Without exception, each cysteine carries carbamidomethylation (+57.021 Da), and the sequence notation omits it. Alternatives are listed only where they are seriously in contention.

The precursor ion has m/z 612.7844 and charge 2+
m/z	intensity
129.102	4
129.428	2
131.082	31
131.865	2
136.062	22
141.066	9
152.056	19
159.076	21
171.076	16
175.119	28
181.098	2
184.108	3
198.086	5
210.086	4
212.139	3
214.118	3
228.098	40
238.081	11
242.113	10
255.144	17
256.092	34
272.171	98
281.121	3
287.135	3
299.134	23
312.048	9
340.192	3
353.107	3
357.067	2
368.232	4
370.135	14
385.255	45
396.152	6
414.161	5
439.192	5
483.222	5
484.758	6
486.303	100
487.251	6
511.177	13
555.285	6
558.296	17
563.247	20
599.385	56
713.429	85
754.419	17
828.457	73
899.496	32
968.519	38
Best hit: SAS(+79.97)ADNLTLPR (almost certain, 99%)
Modified residues: phosphorylation on S3; Calculated monoisotopic mass: 1223.5547 Da; Intensity explained: 72%; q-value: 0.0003; Measured neutral mass: 1223.554 Da; Residues whose order the peaks leave open: S1-A2
Annotated peaks:
ion	m/z
a(2)	131.082
b(2)-H2O	141.066
b(2)	159.076
y(1)	175.119
b(3)-H3PO4	228.098
y(2)-NH3	255.144
y(2)	272.171
b(4)-H3PO4	299.134
y(3)-NH3	368.232
y(3)	385.255
b(5)-H3PO4	414.161
y(9)-H3PO4²⁺	484.758
y(4)	486.303
y(5)	599.385
y(6)	713.429
y(7)	828.457
y(8)	899.496
y(9)-H3PO4	968.519

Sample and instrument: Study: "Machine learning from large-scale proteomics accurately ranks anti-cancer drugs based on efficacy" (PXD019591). Organism(s): Homo sapiens. The sample: material: cancer cell line. Proteins were subjected to digestion with trypsin. Run on Q Exactive Plus.